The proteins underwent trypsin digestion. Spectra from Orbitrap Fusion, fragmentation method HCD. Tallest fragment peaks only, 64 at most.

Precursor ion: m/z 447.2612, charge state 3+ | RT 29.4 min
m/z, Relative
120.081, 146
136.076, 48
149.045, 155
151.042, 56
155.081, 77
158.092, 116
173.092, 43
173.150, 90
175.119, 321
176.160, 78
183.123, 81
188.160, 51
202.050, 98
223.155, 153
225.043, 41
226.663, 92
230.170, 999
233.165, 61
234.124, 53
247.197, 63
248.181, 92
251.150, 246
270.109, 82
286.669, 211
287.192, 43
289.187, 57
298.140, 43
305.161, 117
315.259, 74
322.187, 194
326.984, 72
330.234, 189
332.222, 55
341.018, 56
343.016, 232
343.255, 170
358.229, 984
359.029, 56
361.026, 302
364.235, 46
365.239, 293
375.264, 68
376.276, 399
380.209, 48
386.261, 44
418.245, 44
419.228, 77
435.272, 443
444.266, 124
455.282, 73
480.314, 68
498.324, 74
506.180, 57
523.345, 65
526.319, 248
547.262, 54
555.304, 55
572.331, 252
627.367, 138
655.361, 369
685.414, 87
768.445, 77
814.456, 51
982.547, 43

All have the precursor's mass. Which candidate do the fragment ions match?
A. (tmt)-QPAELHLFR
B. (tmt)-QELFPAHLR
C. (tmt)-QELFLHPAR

A, peptide (tmt)-QPAELHLFR. Looking at matched b and y ions, we get 13 for A, 3 for B and 3 for C.

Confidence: 99%
Fragment matches:
ion	m/z
whole tag	230.17
b1	358.23
y3	435.27
b4	655.36
y1	175.12
y4	572.33
b3	526.32
internal LH	251.15
y4 2+	286.67
y2	322.19
a1	330.23
internal LH-CO	223.16
imm F	120.08
a4	627.37
y2-NH3	305.16
y1-NH3	158.09
y5	685.41
b5	768.45
a3	498.32
b2	455.28
y4-NH3	555.30
y6	814.46
internal LHL	364.24
y3-NH3	418.25
internal PAE	298.14
y8	982.55